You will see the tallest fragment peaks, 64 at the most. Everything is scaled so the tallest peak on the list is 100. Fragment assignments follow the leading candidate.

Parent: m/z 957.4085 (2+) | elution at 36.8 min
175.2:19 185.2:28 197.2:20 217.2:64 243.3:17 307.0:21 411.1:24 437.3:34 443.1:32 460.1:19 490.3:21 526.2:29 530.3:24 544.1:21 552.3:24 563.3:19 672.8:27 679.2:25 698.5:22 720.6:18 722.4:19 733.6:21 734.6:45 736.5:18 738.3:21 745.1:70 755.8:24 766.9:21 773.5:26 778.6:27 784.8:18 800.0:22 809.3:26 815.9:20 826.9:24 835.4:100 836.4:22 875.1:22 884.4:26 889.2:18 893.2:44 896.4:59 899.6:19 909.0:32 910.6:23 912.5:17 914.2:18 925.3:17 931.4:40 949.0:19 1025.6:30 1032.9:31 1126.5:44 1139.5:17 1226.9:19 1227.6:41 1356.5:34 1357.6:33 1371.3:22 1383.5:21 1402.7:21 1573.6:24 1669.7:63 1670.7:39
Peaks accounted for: y1 (175.2), a2 (217.2), y3 (437.3), a5 (530.3), y4 (552.3), y14^2+ (835.4), y7 (896.4), y15^2+ (909.0), y8 (1025.6), y9 (1126.5), y10 (1227.6), y11 (1356.5), y11 isotope (1357.6), y14 (1669.7), y14 isotope (1670.7)
What it could be:
  PFPSEETTENDDDVYR (high, 99%)
Modified residues: none
Intensity explained: 35%
Bond coverage: 10 of 15
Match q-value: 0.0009
Protein match: Guanine nucleotide exchange factor VAV2 (VAV2, P52735)
Location: 128-143
Protein's organism: Homo sapiens
Order not shown by the fragments: P3-E5, N10-D12, V14-Y15

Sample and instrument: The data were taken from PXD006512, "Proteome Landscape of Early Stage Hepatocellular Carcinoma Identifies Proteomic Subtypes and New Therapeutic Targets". Derived from Homo sapiens. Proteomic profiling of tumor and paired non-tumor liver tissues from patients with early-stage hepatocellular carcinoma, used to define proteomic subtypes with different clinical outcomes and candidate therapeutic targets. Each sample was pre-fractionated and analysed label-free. The protein sample was treated with trypsin for digestion. Instrument: Orbitrap Fusion (fragmentation by HCD). Fragments were measured at unit resolution, so match them within 0.5 m/z.